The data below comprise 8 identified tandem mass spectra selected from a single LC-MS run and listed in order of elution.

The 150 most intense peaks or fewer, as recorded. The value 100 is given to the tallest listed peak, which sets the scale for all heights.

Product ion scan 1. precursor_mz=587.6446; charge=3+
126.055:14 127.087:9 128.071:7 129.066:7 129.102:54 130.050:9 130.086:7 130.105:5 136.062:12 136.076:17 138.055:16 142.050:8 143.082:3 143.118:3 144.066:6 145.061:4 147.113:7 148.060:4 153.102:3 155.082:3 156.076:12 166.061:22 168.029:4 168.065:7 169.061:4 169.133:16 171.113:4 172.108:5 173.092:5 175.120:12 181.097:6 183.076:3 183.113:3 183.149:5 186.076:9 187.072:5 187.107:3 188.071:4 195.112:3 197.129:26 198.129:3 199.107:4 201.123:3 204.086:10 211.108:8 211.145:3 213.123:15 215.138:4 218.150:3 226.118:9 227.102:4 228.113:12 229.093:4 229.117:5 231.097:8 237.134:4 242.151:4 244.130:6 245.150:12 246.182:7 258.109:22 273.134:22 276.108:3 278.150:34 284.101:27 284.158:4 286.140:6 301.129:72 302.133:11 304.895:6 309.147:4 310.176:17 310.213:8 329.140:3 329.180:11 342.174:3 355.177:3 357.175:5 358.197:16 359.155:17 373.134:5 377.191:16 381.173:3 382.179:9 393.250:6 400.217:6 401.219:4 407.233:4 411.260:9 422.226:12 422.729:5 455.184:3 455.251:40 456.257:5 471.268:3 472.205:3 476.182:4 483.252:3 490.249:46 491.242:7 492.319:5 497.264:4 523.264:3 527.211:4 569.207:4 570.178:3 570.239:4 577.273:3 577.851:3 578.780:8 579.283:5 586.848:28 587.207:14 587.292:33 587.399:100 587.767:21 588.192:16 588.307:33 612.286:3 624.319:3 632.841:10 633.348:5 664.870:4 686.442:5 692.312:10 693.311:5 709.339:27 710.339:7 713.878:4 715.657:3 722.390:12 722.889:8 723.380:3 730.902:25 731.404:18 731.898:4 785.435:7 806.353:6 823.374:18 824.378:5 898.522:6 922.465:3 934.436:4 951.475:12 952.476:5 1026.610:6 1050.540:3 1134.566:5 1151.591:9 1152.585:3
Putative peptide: YHPVITVKNPHRGEN, probability 0.99
Explained peaks:
136.076	Y immonium
273.134	a2
301.129	b2
302.133	b2 M+1
310.213	internal-PVI
411.260	internal-PVIT
455.251	y12 3+
612.286	y5
632.841	y11 2+
633.348	y11 2+ M+1
692.312	y6-NH3
693.311	y6-NH3 M+1
709.339	y6
710.339	y6 M+1
722.390	y13-NH3 2+
722.889	y13-NH3 2+ M+1
730.902	y13 2+
731.404	y13 2+ M+1
806.353	y7-NH3
823.374	y7
824.378	y7 M+1
951.475	y8
952.476	y8 M+1
1050.540	y9
1134.566	y10-NH3
1151.591	y10
1152.585	y10 M+1

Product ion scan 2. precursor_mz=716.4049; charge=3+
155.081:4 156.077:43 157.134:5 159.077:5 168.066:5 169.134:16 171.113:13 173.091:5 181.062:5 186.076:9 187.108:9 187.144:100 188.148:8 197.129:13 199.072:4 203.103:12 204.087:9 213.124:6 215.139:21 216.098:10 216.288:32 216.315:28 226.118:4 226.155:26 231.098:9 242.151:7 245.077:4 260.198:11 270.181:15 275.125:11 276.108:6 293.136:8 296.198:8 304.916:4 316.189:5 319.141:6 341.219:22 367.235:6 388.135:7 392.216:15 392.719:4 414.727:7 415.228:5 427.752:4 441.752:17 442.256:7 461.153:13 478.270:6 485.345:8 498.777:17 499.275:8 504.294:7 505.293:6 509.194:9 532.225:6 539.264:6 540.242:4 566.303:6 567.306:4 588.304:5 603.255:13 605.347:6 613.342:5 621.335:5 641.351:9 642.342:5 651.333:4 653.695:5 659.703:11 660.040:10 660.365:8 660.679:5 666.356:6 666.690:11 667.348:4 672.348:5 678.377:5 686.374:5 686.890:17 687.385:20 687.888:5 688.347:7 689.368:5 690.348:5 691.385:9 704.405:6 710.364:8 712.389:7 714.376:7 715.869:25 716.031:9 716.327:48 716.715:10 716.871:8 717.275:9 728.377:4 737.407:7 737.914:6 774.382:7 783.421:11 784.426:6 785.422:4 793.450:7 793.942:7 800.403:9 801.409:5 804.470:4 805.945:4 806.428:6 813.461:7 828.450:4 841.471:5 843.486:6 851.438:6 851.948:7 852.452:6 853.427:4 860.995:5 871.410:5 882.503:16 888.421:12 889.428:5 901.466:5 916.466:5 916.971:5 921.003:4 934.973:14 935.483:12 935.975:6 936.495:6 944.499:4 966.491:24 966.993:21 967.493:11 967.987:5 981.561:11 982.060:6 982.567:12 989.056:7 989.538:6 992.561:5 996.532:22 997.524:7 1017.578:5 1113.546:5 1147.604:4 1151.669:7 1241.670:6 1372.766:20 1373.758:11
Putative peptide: AVPVVAHHAAVVPAHSVLVHH, probability 0.99
Explained peaks:
156.077	y1
171.113	b2
275.125	y2-H2O
293.136	y2
367.235	b4
414.727	y7 2+
415.228	y7 2+ M+1
441.752	b9 2+
442.256	b9 2+ M+1
498.777	y9 2+
499.275	y9 2+ M+1
659.703	y19 3+
660.040	y19 3+ M+1
691.385	y6
737.407	y14 2+
737.914	y14 2+ M+1
793.450	b8-H2O
805.945	y15 2+
828.450	y7
841.471	y16 2+
882.503	b9
989.056	y19 2+
996.532	y9
1151.669	b12

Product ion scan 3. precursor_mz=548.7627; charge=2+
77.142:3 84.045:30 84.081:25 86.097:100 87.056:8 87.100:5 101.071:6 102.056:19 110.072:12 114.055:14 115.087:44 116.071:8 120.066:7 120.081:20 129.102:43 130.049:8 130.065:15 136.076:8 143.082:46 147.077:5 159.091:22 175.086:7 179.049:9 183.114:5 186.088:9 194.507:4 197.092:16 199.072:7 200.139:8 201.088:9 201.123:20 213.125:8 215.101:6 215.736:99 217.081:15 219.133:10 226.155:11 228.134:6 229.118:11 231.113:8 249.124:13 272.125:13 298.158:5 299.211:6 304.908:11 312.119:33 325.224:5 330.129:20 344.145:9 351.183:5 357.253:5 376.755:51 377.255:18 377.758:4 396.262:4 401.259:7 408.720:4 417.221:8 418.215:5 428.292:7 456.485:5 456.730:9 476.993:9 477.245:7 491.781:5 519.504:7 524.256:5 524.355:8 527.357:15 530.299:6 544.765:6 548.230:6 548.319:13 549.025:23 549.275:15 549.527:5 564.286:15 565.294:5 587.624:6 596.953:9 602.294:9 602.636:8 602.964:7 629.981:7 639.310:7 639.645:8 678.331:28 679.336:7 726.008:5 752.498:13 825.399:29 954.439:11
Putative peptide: AAEFNFRNQ, probability 0.99
Explained peaks:
84.045	E-H2O immonium
87.056	N immonium
101.071	Q immonium
102.056	E immonium
115.087	a2
120.081	F immonium
130.049	y1-NH3
143.082	b2
147.077	y1
272.125	b3
417.221	y3
564.286	y4
565.294	y4 M+1
678.331	y5
679.336	y5 M+1
825.399	y6
954.439	y7

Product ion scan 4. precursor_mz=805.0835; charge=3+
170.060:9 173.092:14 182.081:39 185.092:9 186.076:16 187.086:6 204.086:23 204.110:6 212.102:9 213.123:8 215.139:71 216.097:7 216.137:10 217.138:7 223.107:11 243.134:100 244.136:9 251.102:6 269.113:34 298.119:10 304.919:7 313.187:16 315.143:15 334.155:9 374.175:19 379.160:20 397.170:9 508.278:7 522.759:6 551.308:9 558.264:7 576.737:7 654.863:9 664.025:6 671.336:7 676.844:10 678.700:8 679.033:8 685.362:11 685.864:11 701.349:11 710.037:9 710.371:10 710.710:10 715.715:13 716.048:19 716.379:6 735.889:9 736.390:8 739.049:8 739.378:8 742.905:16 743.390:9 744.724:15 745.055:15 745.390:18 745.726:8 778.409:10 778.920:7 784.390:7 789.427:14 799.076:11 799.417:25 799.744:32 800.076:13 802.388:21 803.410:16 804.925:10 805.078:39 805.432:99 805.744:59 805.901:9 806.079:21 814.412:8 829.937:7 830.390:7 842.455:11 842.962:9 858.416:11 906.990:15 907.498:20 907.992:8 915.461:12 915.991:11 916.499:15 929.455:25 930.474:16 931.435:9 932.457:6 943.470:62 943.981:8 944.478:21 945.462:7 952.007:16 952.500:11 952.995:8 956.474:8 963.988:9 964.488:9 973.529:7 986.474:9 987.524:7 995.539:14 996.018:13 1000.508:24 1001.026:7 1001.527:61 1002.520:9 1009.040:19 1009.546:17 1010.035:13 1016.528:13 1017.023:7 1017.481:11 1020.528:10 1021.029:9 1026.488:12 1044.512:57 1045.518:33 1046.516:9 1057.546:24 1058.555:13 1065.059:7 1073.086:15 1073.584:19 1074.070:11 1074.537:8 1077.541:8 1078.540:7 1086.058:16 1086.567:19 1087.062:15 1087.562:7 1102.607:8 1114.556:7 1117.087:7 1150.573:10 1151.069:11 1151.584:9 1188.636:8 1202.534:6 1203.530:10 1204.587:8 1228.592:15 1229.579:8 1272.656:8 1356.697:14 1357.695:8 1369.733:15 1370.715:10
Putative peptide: LEMIGRNETPSKKAKFWQSY, probability 0.99
Explained peaks:
182.081	y1
185.092	internal-PS
215.139	a2
216.097	internal-QS
243.134	b2
244.136	b2 M+1
251.102	y2-H2O
269.113	y2
313.187	internal-PSK
315.143	internal-WQ
334.155	internal-FW
374.175	b3
379.160	y3-H2O
397.170	y3
522.759	b9 2+
676.844	y11-NH3 2+
685.362	y11 2+
685.864	y11 2+ M+1
735.889	y12 2+
736.390	y12 2+ M+1
742.905	b13 2+
778.409	b14 2+
799.076	precursor-H2O 3+
799.417	precursor-NH3 3+
799.744	precursor-NH3 3+ M+1
800.076	precursor-NH3 3+ M+2
805.078	precursor 3+
814.412	b7
842.455	b15 2+
842.962	b15 2+ M+1
858.416	y6
906.990	b16-H2O 2+
907.498	b16-NH3 2+
907.992	b16-NH3 2+ M+1
915.991	b16 2+
916.499	b16 2+ M+1
929.455	y7
943.470	b8
944.478	b8 M+1
963.988	y16 2+
964.488	y16 2+ M+1
1000.508	b17-NH3 2+
1009.040	b17 2+
1009.546	b17 2+ M+1
1020.528	y17 2+
1021.029	y17 2+ M+1
1026.488	b9-H2O
1044.512	b9
1045.518	b9 M+1
1046.516	b9 M+2
1057.546	y8
1058.555	y8 M+1
1073.086	b18 2+
1073.584	b18 2+ M+1
1077.541	y18-NH3 2+
1086.058	y18 2+
1086.567	y18 2+ M+1
1087.062	y18 2+ M+2
1087.562	y18 2+ M+3
1150.573	y19 2+
1151.069	y19 2+ M+1
1228.592	b11
1272.656	y10
1356.697	b12
1357.695	b12 M+1
1369.733	y11

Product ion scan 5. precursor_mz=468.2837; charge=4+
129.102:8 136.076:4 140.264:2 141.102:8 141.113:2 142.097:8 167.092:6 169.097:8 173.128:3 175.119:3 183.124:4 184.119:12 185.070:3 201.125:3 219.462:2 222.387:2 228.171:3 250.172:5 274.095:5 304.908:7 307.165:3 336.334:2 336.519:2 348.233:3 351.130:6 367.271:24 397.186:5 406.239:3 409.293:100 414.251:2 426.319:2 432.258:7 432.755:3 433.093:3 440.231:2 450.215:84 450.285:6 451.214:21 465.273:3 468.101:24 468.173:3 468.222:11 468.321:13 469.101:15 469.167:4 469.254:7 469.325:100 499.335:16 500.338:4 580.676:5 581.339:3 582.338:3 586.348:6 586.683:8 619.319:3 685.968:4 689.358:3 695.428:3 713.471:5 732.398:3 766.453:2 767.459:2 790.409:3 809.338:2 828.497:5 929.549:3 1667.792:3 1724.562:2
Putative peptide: ISTLREKLTDLTPKVR, probability 0.90
Explained peaks:
173.128	a2
175.119	y1
201.125	b2
250.172	y4 2+
348.233	y6-H2O 2+
406.239	b7-NH3 2+
465.273	y8 2+
499.335	y4
500.338	y4 M+1
586.348	y15 3+
586.683	y15 3+ M+1
713.471	y6
828.497	b7
929.549	y8

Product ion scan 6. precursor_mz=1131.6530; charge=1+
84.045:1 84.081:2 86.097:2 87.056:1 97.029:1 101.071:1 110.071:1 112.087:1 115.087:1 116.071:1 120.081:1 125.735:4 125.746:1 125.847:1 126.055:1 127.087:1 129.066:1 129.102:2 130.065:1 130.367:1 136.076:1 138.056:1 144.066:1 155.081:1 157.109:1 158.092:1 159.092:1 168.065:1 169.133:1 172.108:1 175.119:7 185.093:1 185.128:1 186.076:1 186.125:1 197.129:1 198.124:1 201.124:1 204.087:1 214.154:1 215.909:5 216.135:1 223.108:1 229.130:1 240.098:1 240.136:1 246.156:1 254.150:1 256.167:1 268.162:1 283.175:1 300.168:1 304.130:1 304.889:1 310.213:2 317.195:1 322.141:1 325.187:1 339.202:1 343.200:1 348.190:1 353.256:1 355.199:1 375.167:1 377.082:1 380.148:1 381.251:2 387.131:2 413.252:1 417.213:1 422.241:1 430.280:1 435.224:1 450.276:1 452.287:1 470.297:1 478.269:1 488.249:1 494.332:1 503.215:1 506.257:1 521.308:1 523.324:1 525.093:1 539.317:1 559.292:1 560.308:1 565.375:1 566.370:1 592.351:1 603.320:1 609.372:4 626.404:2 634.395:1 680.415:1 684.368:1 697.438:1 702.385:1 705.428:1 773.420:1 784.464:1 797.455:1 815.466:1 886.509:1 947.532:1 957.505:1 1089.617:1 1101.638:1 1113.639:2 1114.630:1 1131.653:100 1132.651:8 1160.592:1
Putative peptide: LAYSAPVLAAR, probability 0.99
Explained peaks:
86.097	L/I immonium
112.087	R-NH3 immonium
136.076	Y immonium
157.109	y1-H2O
175.119	y1
185.128	b2
246.156	y2
256.167	internal-LAA
304.130	internal-AYS-H2O
310.213	internal-PVL
317.195	y3
322.141	internal-AYS
348.190	b3
355.199	internal-SAPV
381.251	internal-APVL
430.280	y4
435.224	b4
452.287	internal-PVLAA
478.269	a5
488.249	b5-H2O
506.257	b5
603.320	b6
609.372	y6-NH3
626.404	y6
680.415	y7-NH3
684.368	b7-H2O
697.438	y7
702.385	b7
784.464	y8
797.455	b8-H2O
815.466	b8
886.509	b9
947.532	y9
1113.639	precursor-H2O
1131.653	precursor
1132.651	precursor M+1

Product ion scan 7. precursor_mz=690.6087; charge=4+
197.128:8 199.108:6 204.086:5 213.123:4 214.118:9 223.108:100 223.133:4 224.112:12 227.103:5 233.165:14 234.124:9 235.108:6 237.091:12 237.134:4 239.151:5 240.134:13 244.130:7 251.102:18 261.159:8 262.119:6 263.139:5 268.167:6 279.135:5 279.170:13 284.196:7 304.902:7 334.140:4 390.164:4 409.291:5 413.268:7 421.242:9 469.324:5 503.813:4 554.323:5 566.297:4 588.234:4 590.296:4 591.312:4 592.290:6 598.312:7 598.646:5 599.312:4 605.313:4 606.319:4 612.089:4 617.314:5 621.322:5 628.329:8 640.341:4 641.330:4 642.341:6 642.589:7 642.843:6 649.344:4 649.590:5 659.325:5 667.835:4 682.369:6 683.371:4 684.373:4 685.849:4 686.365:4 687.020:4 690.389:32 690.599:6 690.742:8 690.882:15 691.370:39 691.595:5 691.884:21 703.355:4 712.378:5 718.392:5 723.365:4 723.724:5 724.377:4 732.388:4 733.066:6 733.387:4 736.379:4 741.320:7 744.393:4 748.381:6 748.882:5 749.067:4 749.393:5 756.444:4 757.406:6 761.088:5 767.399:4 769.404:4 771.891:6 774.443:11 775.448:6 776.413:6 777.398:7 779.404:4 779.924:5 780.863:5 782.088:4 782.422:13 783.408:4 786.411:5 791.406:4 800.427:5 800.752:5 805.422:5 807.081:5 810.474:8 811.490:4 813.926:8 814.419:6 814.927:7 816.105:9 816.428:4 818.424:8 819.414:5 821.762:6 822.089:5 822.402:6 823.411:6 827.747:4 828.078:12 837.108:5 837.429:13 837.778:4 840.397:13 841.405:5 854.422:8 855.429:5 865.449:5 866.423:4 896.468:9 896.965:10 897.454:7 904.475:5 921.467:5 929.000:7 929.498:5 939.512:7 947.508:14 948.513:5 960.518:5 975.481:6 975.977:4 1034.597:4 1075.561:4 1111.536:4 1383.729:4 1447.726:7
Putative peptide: SYM(+15.99)TKNVKYADKDFLEKQKFIF, probability 0.99
Explained peaks:
223.108	a2
224.112	a2 M+1
251.102	b2
261.159	y2-H2O
279.170	y2
334.140	b3-CH4SO
554.323	y4
649.344	y10-NH3 2+
723.365	b12 2+
741.320	b6
779.404	y12 2+
780.863	b13 2+
810.474	y6
827.747	b20 3+
828.078	b20 3+ M+1
837.108	y20 3+
840.397	b7
841.405	b7 M+1
854.422	b14 2+
865.449	b21 3+
896.468	y14 2+
896.965	y14 2+ M+1
939.512	y7
960.518	y15 2+
975.481	b16 2+
975.977	b16 2+ M+1
1034.597	y8-H2O

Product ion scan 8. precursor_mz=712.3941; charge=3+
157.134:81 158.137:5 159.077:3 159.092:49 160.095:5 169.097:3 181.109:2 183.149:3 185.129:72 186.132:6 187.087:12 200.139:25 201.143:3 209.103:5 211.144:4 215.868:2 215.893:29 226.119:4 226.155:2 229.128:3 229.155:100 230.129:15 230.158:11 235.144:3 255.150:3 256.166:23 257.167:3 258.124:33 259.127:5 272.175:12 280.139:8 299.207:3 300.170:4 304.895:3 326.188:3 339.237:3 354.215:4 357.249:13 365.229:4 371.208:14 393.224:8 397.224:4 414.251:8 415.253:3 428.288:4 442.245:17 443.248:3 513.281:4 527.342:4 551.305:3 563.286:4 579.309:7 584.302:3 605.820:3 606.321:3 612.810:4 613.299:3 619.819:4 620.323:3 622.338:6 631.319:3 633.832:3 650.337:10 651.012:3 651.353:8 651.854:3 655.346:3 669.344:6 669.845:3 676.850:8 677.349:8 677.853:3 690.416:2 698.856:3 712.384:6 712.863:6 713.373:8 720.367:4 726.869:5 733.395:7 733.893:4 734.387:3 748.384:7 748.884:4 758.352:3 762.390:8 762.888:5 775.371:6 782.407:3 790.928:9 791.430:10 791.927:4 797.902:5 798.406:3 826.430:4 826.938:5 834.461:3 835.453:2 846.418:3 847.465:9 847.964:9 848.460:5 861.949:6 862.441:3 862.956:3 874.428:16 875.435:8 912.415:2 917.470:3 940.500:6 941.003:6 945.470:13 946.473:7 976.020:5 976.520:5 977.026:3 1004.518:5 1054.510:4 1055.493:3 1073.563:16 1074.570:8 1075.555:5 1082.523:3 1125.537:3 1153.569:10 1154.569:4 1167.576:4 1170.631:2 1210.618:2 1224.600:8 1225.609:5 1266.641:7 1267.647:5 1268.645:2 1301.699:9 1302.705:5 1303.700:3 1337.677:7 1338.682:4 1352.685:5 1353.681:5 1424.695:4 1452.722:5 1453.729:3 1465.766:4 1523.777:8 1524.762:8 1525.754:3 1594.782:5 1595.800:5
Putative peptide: ALAWIAAHPQKEEYVAKPL, probability 0.90
Explained peaks:
157.134	a2
158.137	a2 M+1
159.092	W immonium
160.095	W immonium M+1
181.109	internal-AH-CO
185.129	b2
186.132	b2 M+1
200.139	internal-AK
201.143	internal-AK M+1
209.103	internal-AH
211.144	y2-H2O
226.119	internal-PQ
226.155	internal-KP
229.155	y2
230.129	internal-AW-CO
230.158	y2 M+1
256.166	b3
257.167	b3 M+1
258.124	internal-AW
259.127	internal-AW M+1
272.175	internal-WI-CO
280.139	internal-AAH
299.207	internal-VAK
300.170	internal-WI
339.237	y3-H2O
354.215	internal-PQK
357.249	y3
371.208	internal-LAW
393.224	internal-IAAH
414.251	a4
415.253	a4 M+1
428.288	y4
442.245	b4
443.248	b4 M+1
650.337	b12-NH3 2+
651.353	y11 2+
651.854	y11 2+ M+1
690.416	y6
782.407	y14-NH3 2+
790.928	y14 2+
791.430	y14 2+ M+1
791.927	y14 2+ M+2
834.461	b8
847.465	y15 2+
847.964	y15 2+ M+1
848.460	y15 2+ M+2
940.500	y16 2+
941.003	y16 2+ M+1
976.020	y17 2+
976.520	y17 2+ M+1
977.026	y17 2+ M+2
1170.631	b11-NH3
1301.699	y11
1302.705	y11 M+1
1303.700	y11 M+2

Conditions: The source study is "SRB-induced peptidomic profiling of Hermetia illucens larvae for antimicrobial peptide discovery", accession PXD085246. Derived from Hermetia illucens. Whole larvae collected 24 h after injection were ground in liquid nitrogen and lysed in 8 M urea with protease inhibitor, sonicated and centrifuged; peptides were collected by ultrafiltration and analysed by EASY-nLC 1200 nanoLC-MS/MS on a Q Exactive HF-X. Recorded for this sample: material: whole larvae; time: fifth-instar larvae, 24 h after challenge; treatment: untreated control; extract: 8 M urea lysate, ultrafiltration filtrate (peptides). Peptides analyzed as is, no protease digest. Acquired on Q Exactive HF-X with HCD.